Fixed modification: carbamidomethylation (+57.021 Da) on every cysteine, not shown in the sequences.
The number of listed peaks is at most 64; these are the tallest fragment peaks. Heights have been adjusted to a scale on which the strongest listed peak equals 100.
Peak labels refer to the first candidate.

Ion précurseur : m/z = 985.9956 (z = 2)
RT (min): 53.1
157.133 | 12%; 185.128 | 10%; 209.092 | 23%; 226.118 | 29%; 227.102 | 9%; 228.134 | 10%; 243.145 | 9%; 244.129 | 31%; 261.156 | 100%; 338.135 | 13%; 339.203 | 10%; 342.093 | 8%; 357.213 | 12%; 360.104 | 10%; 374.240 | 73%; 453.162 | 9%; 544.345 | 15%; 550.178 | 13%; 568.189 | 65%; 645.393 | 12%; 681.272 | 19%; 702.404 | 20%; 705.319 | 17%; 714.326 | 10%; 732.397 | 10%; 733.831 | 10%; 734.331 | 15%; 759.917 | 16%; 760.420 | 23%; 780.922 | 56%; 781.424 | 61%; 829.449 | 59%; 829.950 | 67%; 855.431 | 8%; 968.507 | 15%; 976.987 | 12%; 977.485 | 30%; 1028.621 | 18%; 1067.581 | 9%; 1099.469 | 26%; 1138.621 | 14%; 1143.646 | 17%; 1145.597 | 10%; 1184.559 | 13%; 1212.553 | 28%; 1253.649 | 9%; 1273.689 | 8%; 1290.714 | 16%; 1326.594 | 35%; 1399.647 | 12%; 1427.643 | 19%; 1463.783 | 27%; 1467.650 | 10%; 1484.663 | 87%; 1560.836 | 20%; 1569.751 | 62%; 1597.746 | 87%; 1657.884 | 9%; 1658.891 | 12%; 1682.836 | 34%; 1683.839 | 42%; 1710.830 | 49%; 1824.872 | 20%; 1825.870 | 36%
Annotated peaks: {"y2": 261.156, "b13": 1484.663, "b14": 1597.746, "y3": 374.240, "b5": 568.189, "a14": 1569.751, "b15": 1710.830, "a15 iso1": 1683.839, "b16 iso1": 1825.870, "b11": 1326.594, "a15": 1682.836, "y2-NH3": 244.129, "prec-NH3^2": 977.485, "b10": 1212.553, "b9": 1099.469, "y13^2 iso1": 760.420, "b2": 209.092, "y12^2": 702.404, "b16": 1824.872, "b6": 681.272, "b12": 1427.643, "y9": 1028.621, "y10": 1143.646, "b12-H2O^2": 705.319, "y13^2": 759.917, "y11": 1290.714, "b13-H2O^2 iso1": 734.331, "y5": 544.345, "b3": 338.135, "b5-H2O": 550.178, "a10": 1184.559, "y3-NH3": 357.213, "prec-H2O^2": 976.987, "y6": 645.393, "a12": 1399.647, "internal LN": 228.134, "b13-NH3": 1467.650, "b13-H2O^2": 733.831, "b12^2": 714.326, "internal EDD": 360.104, "y2-H2O": 243.145, "internal PE": 227.102, "b4": 453.162, "y11-NH3": 1273.689, "internal EDD-H2O": 342.093}
Rank 1: (pyro)-QPEDDLFDRLNTGILNK
Chance of being right: 99%
Modifications: cyclisation to pyroglutamate on the N-terminus
Chemical formula: C86H135N23O30
Mass error: +1.1 ppm
Bond coverage: 15 of 16
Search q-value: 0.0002
Measured neutral mass: 1969.977 Da
Residues whose order the peaks leave open: Q1-P2

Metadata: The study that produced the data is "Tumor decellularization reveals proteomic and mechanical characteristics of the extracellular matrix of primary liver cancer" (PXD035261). Species sampled: Homo sapiens. The proteins had been digested by trypsin. Note that the data were acquired on Orbitrap Fusion Lumos with HCD fragmentation.